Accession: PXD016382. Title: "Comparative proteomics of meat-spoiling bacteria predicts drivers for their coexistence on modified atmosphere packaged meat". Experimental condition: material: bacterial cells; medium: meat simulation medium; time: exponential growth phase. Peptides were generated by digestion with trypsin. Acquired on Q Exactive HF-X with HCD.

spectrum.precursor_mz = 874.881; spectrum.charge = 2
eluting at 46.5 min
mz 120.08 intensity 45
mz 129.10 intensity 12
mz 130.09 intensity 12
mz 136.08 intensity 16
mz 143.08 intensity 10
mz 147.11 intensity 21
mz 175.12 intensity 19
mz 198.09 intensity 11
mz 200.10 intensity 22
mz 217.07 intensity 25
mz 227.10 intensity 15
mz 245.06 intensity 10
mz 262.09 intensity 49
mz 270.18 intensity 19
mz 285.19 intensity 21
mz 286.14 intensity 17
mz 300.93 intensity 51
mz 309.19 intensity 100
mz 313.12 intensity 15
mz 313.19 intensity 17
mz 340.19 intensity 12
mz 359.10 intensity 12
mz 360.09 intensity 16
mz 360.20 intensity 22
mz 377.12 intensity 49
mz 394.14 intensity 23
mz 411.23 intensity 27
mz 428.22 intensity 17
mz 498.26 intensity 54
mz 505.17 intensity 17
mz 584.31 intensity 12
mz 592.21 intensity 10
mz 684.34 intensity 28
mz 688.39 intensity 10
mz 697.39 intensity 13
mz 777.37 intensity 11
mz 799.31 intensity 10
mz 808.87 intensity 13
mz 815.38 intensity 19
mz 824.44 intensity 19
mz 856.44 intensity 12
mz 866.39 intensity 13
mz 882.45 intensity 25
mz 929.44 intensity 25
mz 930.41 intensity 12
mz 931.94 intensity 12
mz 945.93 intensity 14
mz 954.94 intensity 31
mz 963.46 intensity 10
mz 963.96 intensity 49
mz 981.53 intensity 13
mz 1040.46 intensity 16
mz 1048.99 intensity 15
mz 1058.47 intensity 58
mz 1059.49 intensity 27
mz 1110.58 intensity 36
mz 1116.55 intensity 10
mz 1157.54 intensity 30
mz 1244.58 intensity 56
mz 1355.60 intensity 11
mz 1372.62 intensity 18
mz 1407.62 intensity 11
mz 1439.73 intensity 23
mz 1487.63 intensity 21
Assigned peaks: 147.11 [y1 +K] | 411.23 [y3 +TY] | 498.26 [y4 +S] | 684.34 [y5 +W] | 815.38 [y6 +M] | 929.44 [y7 +N] | 1058.47 [y8 +E] | 1157.54 [y9 +V] | 1244.58 [y10 +S] | 1372.62 [y11 +Q] | 1487.63 [y12 +D] | 262.09 [b2 +M(+15.99)N] | 377.12 [b3 +D] | 505.17 [b4 +Q] | 592.21 [b5 +S] | 129.10 [y1-H2O] | 130.09 [y1-NH3] | 1040.46 [y8-H2O] | 1355.60 [y11-NH3] | 198.09 [b2-CH4SO] | 245.06 [b2-NH3] | 313.12 [b3-CH4SO] | 359.10 [b3-H2O] | 360.09 [b3-NH3] | 136.08 [immonium Y]
Assignment: M(+15.99)NDQSVENMWSTYK (99%)
Modified residues: oxidation on M1
Molecular formula: C73H109N19O27S2
Theoretical neutral mass: 1747.7182 Da
Intensity explained: 42%
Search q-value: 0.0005
Source protein: ASCH domain-containing protein (BTBSAS_40109, A0A1D2KMH0)
Neutral mass: 1747.747 Da
Residues whose order the peaks leave open: M1-N2, T12-Y13
Another precursor seems to contribute: AAGLDVGLPEGQM(+15.99)GNSEVGHTNIGAGR/3 at m/z 875.10, with 143.08 [b2] | 175.12 [y1] | 200.10 [b3] | 313.19 [b4] | 360.20 [y4] | 428.22 [b5] | 584.31 [b7] | 697.39 [b8] | 981.53 [y10] | 1110.58 [y11]